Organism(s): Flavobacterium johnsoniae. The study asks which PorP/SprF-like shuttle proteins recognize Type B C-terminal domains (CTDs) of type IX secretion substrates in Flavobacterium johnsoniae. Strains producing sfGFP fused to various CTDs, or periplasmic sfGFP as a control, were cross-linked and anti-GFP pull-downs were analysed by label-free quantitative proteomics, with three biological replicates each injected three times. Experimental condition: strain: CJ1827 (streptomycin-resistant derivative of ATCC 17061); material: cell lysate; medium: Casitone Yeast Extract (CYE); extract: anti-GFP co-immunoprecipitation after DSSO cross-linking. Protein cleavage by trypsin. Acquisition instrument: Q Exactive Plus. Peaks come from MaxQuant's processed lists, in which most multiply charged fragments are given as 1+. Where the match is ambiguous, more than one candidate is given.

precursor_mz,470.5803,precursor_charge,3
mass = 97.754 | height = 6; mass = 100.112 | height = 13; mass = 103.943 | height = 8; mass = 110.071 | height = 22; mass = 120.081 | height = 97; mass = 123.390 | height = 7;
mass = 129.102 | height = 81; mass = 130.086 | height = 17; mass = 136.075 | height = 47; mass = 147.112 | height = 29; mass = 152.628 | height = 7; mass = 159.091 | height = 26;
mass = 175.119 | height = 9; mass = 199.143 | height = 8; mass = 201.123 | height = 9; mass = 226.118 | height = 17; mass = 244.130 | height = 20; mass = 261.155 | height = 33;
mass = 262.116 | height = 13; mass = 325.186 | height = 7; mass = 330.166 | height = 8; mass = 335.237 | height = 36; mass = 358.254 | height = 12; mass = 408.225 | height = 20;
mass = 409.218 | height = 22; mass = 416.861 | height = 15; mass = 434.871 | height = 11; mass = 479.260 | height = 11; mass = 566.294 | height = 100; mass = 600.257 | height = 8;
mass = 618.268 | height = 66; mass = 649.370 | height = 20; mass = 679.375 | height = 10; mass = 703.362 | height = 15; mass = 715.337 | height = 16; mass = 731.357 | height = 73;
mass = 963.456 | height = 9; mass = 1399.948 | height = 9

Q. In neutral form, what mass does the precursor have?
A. Result 1408.719 Da; calc: (m/z − 1.00728) × 3.

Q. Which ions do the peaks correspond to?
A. 147.112 [y1] | 261.155 [y2] | 408.225 [y3] | 479.260 [y4] | 566.294 [y5] | 679.375 [y6] | 618.268 [b6] | 731.357 [b7] | 129.102 [y1-18] | 130.086 [y1-17] | 244.130 [y2-17] | 600.257 [b6-18] | 703.362 [a7] | 201.123 [internal IS] | 262.116 [internal FN] | 330.166 [internal TDL] | 120.081 [immonium F]

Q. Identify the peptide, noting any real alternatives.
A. KASDTDLISAFNK
Probability correct: 0.99

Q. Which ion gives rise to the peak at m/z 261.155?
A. m/z 261.155 is due to y2, that is, the last 2 residues (NK), charge 1+.

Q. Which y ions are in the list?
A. y1, y2, y3, y4, y5 and y6.

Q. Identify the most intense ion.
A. Ion y5 is the peak at m/z 566.294: the last 5 residues (SAFNK), charge 1+.

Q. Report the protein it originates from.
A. Uncharacterized protein (Fjoh_1486, A5FJV6), residues 420 to 432.